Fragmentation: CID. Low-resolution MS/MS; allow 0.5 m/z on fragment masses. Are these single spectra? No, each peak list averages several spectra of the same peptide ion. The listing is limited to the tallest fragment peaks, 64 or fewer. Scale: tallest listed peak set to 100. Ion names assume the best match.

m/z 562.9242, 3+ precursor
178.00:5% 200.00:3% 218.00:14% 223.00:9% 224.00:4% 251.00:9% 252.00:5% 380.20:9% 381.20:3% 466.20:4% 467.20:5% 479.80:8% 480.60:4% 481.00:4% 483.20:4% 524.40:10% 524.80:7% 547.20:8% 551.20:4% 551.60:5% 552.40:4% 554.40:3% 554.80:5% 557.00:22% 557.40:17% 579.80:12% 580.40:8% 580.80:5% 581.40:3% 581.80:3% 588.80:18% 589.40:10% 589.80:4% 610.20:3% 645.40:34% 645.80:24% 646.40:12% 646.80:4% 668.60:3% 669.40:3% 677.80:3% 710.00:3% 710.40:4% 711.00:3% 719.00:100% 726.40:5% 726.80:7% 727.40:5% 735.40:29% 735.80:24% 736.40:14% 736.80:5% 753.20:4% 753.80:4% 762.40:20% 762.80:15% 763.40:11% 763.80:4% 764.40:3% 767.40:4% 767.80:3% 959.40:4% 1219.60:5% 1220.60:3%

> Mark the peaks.
218.00 (y(2) +AK) | 467.20 (y(8)(2+)) | 524.40 (y(9)(2+) +N) | 588.80 (y(10)(2+) +E) | 645.40 (y(11)(2+) +I) | 719.00 (y(12)(2+) +F) | 762.80 (y(13)(2+) +S) | 251.00 (b(2) +YS) | 554.80 (b(9)(2+)) | 677.80 (b(11)(2+) +FV) | 735.40 (b(12)(2+) +D) | 579.80 (y(10)-18(2+)) | 380.20 (b(3)-18) | 223.00 (a(2)) | 557.00 (precursor-18(3+))

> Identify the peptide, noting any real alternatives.
YSFIENHGC[+57.0215]FVDAK
Conf.: 0.99
Competing matches: nothing close

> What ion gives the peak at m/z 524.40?
The annotation at m/z 524.40 is y(9)(2+), which stands for the last 9 residues (NHGCFVDAK), charge 2+.

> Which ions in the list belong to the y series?
y2, y8, y9, y10, y11, y12 and y13.

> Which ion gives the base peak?
m/z 719.00, ion y(12)(2+), the last 12 residues (FIENHGCFVDAK), charge 2+.

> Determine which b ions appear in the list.
b2, b9, b11 and b12.